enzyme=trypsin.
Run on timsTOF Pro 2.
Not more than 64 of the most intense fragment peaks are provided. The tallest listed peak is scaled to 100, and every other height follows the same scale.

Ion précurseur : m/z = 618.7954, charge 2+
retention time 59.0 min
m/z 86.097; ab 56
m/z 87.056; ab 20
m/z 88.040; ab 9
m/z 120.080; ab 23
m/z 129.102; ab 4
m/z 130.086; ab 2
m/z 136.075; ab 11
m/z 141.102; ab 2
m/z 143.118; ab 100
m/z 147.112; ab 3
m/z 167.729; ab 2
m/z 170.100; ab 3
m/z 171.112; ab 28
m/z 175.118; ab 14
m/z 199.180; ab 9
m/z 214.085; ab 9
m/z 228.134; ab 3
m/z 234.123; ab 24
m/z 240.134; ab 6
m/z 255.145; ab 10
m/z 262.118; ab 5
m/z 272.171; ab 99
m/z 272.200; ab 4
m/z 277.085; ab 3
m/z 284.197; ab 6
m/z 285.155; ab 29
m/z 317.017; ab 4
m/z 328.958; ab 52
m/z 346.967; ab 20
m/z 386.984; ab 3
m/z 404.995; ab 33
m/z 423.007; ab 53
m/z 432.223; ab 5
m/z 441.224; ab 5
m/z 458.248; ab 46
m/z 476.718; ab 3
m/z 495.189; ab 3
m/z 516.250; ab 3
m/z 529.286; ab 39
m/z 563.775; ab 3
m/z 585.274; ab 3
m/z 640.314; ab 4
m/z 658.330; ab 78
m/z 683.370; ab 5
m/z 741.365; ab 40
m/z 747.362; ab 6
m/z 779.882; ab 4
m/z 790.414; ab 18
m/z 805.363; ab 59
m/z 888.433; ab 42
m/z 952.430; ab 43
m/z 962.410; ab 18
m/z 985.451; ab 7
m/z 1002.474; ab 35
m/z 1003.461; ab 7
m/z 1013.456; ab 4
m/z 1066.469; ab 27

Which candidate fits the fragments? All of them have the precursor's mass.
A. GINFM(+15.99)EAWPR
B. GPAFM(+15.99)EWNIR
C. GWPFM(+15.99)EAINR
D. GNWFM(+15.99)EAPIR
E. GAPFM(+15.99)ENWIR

Option A: GINFM(+15.99)EAWPR.

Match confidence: 99%
Assignments: 143.118 [a2+]; 272.171 [y2+]; 658.330 [y5+]; 805.363 [y6+]; 86.097 [immonium L/I]; 458.248 [y3+]; 952.430 [y7+]; 888.433 [y7-CH4SO+]; 741.365 [y6-CH4SO+]; 529.286 [y4+]; 1002.474 [y8-CH4SO+]; 285.155 [b3+]; 171.112 [b2+]; 1066.469 [y8+]; 234.123 [internal-NF-CO]; 120.080 [immonium F]; 87.056 [immonium N]; 175.118 [y1+]; 255.145 [y2-NH3+]; 262.118 [internal-NF]; 432.223 [b4+]; 441.224 [y3-NH3+]; 640.314 [y5-H2O+]; 476.718 [y7++]; 277.085 [internal-M(+15.99)E]; 228.134 [internal-IN]; 495.189 [internal-FM(+15.99)EA]